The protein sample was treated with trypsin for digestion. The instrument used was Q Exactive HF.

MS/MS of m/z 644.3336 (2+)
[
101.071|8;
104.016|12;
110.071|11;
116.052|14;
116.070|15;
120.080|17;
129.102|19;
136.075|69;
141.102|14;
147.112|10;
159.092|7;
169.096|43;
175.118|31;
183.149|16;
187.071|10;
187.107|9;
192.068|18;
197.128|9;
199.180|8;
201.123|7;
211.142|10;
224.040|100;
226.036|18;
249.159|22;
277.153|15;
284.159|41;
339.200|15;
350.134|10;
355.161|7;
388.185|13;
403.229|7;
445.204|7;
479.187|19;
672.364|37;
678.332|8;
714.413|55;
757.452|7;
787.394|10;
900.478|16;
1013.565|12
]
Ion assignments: 101.07 Imm-Q, 136.08 Imm-Y, 175.12 y1, 197.13 a2, 350.13 internal-YGE, 388.19 b3, 403.23 y3, 445.20 b4, 714.41 y6, 900.48 y8
Putative peptide: (pyro)-QLYGEPTIVER
Conf.: 0.99
Other contenders: nothing close
Mods: cyclisation to pyroglutamate on the N-terminus; Theoretical neutral mass: 1286.6507 Da; Precursor error: +1.5 ppm